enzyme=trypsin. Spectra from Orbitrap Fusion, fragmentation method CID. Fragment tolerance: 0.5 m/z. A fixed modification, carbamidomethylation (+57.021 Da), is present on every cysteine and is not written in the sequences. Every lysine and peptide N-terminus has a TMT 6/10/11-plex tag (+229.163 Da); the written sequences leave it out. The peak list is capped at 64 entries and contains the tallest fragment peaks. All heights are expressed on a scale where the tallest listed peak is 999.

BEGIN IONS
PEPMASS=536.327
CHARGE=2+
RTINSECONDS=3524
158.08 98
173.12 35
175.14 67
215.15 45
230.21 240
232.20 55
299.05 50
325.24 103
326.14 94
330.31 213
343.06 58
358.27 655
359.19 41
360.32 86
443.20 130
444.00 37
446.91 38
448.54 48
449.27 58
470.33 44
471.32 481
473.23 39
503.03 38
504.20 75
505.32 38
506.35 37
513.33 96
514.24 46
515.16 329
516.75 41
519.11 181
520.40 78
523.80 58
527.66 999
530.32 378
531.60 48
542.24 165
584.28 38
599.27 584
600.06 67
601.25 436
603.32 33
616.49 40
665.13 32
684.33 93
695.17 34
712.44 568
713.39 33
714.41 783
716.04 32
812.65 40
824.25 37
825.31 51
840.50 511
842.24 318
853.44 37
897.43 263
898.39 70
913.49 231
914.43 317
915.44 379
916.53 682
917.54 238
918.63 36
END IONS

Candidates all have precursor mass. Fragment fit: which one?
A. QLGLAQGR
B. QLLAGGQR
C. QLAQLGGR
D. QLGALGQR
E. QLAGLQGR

Choice E (QLAGLQGR).

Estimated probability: 0.99
Ion assignments:
mz,ion
175.14,y1
232.20,y2
360.32,y3
473.23,y4
530.32,y5
601.25,y6
714.41,y7
358.27,b1
471.32,b2
542.24,b3
599.27,b4
712.44,b5
840.50,b6
897.43,b7
158.08,y1-17
215.15,y2-17
513.33,y5-17
584.28,y6-17
330.31,a1
443.20,a2
527.66,precursor-18(2+)
359.19,b1 13C
713.39,b5 13C
898.39,b7 13C